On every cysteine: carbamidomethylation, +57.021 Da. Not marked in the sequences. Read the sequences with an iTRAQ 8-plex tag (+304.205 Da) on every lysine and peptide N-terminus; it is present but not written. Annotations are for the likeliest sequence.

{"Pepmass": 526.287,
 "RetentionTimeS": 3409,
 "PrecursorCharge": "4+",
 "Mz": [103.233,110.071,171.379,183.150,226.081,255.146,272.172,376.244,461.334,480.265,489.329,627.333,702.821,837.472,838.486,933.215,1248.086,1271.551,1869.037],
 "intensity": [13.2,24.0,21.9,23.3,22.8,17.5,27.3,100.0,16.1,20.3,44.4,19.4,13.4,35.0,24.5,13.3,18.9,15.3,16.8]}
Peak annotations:
ion	m/z
y2	272.172
y4	480.265
y5	627.333
y7	837.472
b1	376.244
b2	489.329
y2-17	255.146
a2	461.334
imm H	110.071
Likeliest peptide: AIFSALENDPLFAHPR
Estimated confidence: fairly confident, 90%
Modifications: only the fixed ones
Chemical formula: C90[13C]7H148N25[15N]O26
Monoisotopic mass: 2101.1263 Da
Intensity explained: 62%
From protein: Acyl-coenzyme A oxidase (ACOX3, A0A452EQC3)
Position in protein: 50-65
Taxon: Capra hircus
Measured neutral mass: 2101.119 Da

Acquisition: Sample source (organism): Capra hircus. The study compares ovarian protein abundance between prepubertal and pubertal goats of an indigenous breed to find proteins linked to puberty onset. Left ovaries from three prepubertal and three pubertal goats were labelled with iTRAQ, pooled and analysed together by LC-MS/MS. Recorded for this sample: strain: Anhui white goat; material: ovary; itraq mix: prepubertal and pubertal ovaries. The peptides result from digestion with trypsin. MS instrument: Q Exactive HF.